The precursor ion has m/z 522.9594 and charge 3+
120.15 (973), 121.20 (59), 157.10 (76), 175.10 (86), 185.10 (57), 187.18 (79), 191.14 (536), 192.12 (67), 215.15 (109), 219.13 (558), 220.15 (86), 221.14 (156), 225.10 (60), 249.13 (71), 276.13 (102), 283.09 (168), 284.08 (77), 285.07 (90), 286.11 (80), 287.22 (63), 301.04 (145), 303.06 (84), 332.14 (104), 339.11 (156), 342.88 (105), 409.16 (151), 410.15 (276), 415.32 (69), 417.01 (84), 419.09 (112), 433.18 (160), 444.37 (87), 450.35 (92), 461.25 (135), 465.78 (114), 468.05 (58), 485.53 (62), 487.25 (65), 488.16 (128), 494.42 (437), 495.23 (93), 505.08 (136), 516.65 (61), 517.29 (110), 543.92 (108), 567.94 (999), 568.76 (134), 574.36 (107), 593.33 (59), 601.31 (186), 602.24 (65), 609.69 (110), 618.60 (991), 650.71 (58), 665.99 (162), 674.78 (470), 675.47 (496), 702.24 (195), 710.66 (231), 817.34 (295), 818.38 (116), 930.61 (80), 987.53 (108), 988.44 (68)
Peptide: FALTFGLDQIK(cam)TR
Confidence in the match: 45%
Other candidates: FALTFGLDQLK(cam)TR [45%]
Peak labels (top candidate): y9++ 567.94 | y10++ 618.60 | imm(F) 120.15 | b2 219.13 | a2 191.14 | y11++ 674.78 | y8++ 494.42 | y6 817.34 | y12++ 710.66 | y5 702.24 | y11-H2O++ 665.99 | b4 or b8++ 433.18 | y6++ 409.16 | y3 461.25 | b9-H2O++ 488.16 | y6 13C 818.38 | y7++ 465.78 | precursor-H2O+++ 517.29 | y8 987.53 | y4 574.36 | b3 332.14 | y2 276.13 | y11+++ 450.35 | y1 175.10 | y7 930.61 | y1-H2O 157.10 | b4-H2O 415.32 | y8 13C 988.44

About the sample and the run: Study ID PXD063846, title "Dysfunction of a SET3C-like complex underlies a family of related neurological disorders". Derived from Mus musculus. Sample conditions: material: cells; treatment: bait: wild-type EGFP-ANKRD11. The peptides result from digestion with trypsin. The experiment used HCD for fragmentation. Fragment tolerance: 0.5 m/z.